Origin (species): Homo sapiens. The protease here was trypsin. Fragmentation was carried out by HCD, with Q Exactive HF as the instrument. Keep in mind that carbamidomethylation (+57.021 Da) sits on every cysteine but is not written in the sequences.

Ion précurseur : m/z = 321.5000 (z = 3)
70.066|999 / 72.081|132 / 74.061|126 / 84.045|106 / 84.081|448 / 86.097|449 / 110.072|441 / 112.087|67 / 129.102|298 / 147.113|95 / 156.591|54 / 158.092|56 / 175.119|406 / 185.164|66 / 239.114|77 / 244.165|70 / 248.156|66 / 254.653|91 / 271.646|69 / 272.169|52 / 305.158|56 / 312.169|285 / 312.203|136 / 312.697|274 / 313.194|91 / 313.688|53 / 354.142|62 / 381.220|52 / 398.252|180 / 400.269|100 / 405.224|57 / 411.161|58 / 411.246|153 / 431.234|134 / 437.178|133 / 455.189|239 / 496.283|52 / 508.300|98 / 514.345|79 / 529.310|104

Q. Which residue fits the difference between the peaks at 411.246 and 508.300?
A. Delta = 97.054; match: proline (P) (residue mass 97.053).

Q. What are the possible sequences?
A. HTDTPVHR - 99%

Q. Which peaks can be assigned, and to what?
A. y1 at 175.119, y2(2+) at 156.591, y3 at 411.246, y4 at 508.300, y4(2+) at 254.653, b2 at 239.114, b3 at 354.142, b4 at 455.189, y1-17 at 158.092, b4-18 at 437.178, immonium P at 70.066, immonium V at 72.081, immonium T at 74.061, immonium H at 110.072, immonium R-17 at 112.087

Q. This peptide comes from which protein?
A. Condensin-2 complex subunit G2 (NCAPG2, Q86XI2), residues 998 to 1005.

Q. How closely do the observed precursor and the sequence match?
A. The m/z calculates to 321.4983, so the error is +5.4 ppm.

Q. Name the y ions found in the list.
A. y1, y2, y3 and y4.

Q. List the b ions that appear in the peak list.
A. b2, b3 and b4.